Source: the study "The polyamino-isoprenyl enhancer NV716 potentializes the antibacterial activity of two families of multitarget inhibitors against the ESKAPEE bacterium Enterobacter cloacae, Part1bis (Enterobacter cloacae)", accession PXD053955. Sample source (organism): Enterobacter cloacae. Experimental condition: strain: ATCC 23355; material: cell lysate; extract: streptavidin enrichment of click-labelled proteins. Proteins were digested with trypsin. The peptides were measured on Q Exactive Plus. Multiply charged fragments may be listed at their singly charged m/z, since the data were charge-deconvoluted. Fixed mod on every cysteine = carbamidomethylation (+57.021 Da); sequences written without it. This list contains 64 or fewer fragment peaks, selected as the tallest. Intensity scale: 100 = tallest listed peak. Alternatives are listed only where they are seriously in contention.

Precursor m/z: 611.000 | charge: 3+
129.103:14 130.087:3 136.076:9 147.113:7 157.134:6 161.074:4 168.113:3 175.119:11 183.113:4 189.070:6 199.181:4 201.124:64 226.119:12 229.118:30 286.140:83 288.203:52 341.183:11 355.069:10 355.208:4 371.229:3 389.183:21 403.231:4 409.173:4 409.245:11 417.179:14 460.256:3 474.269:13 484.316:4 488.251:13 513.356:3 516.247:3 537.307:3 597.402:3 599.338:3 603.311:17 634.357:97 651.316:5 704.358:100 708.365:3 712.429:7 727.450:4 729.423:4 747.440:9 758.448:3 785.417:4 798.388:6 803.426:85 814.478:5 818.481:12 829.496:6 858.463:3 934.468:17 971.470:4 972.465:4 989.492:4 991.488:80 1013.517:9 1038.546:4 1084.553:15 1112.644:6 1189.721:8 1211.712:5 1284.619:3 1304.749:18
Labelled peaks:
* 634.357 = y(5)
* 389.183 = int. PQY
* 1084.553 = b(10)
* 129.103 = y(1)-H2O
* 474.269 = y(8)++
* 488.251 = int. PQYV
* 818.481 = y(7)
* 409.245 = y(3)
* 136.076 = imm. Y
* 747.440 = y(6)
* 1013.517 = b(9)
* 147.113 = y(1)
* 712.429 = b(6)
* 484.316 = b(4)
* 597.402 = b(5)
* 130.087 = y(1)-NH3
* 537.307 = y(4)
* 371.229 = b(3)
Match: LKELLDN(deam)GEALPQYVK (confidence 95%)
Chemical formula: C83H135N19O27 | Cleavages seen: 11 of 15 | Protein: Fumarate hydratase class I (HWQ14_13265, A0A7H8UG57) | Order taken from the database: L1-E3, N7-G8, Y14-V15